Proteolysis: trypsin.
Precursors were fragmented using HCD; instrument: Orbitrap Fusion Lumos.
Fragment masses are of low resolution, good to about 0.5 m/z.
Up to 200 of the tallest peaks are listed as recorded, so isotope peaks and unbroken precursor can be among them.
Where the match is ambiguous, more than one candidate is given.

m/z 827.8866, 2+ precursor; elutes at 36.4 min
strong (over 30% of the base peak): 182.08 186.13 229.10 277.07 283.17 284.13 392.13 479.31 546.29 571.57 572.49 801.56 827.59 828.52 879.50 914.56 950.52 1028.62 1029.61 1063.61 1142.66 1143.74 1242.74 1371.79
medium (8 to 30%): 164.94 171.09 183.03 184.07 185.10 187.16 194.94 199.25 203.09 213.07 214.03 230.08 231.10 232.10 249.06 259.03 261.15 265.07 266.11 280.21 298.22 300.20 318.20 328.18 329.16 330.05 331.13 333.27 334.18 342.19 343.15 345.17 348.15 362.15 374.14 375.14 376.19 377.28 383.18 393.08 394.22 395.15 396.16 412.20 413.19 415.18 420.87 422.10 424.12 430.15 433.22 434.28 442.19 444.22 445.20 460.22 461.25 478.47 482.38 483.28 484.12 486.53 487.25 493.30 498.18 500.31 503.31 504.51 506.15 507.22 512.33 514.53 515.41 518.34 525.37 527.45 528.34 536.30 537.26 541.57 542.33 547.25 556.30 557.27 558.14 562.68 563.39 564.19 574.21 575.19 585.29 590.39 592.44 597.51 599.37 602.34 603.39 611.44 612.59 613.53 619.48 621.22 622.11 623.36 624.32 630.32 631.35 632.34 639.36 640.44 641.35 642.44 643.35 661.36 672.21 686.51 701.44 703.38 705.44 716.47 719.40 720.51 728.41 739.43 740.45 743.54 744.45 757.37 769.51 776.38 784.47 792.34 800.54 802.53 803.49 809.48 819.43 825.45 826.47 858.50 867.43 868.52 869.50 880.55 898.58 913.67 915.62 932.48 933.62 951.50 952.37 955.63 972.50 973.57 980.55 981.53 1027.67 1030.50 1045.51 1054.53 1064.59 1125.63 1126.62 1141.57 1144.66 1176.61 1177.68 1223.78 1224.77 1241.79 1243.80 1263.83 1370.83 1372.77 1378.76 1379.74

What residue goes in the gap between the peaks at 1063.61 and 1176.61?
The separation is 113.00, consistent with leucine or isoleucine (L/I) at residue mass 113.08.

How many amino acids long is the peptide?
Length: 15 residues.

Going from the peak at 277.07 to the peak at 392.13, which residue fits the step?
A gap of 115.06 fits aspartate (D), residue mass 115.03.

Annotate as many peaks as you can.
261.15 = y2+ +NK, 362.15 = y3+ +T, 433.22 = y4+ +A, 546.29 = y5+ +I, 661.36 = y6+ +D, 792.34 = y7+ +M, 879.50 = y8+ +S, 950.52 = y9+ +A, 1063.61 = y10+ +L, 1176.61 = y11+ +L, 1378.76 = y13+ +DS, 277.07 = b2+ +M(ox)E, 392.13 = b3+ +D, 479.31 = b4+ +S, 705.44 = b6+ +LL, 776.38 = b7+ +A, 374.14 = b3-H2O+, 249.06 = a2+, 393.08 = b3+ 13C, 547.25 = y5+ 13C, 880.55 = y8+ 13C, 951.50 = y9+ 13C, 1064.59 = y10+ 13C, 1177.68 = y11+ 13C, 1379.74 = y13+ 13C

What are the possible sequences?
M(ox)EDSLLASMDIATNK (confidence 0.99)

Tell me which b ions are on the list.
b2, b3, b4, b6 and b7.

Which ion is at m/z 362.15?
Peak at m/z 362.15, assigned y3+: the last 3 residues (TNK), charge 1+.

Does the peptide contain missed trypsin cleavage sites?
None present.